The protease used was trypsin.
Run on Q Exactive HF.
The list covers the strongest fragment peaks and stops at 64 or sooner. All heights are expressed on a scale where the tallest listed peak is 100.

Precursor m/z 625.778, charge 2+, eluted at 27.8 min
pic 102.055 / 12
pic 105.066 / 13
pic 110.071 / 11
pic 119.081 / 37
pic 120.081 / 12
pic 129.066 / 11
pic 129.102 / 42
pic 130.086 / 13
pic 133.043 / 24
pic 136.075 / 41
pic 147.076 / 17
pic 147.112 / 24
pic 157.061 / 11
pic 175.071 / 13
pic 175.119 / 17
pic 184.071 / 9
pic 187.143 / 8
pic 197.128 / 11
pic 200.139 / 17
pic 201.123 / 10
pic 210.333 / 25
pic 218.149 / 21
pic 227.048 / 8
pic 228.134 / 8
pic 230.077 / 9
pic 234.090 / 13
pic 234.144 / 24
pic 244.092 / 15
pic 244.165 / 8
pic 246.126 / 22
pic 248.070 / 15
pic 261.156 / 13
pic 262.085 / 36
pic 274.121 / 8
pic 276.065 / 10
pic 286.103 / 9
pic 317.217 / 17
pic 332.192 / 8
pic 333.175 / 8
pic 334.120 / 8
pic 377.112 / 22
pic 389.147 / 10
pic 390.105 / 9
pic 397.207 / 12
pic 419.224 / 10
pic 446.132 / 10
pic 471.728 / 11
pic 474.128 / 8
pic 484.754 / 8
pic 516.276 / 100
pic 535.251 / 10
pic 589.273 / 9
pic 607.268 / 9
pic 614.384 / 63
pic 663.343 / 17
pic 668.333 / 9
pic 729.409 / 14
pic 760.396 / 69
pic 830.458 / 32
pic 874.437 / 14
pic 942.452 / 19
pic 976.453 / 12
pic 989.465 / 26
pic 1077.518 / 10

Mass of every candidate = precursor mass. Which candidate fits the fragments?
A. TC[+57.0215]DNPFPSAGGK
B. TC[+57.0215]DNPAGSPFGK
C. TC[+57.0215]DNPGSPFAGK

A, namely TC[+57.0215]DNPFPSAGGK.

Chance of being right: 0.99
Fragment annotation: {"y1": 147.112, "y3": 261.156, "y4": 332.192, "y5": 419.224, "y6": 516.276, "y7": 663.343, "y8": 760.396, "y9": 874.437, "y10": 989.465, "b2": 262.085, "b3": 377.112, "y1-18": 129.102, "y1-17": 130.086, "b4-17": 474.128, "a2": 234.090, "internal C[+57.0215]DN": 390.105, "imm. F": 120.081, "imm. C(cam)": 133.043}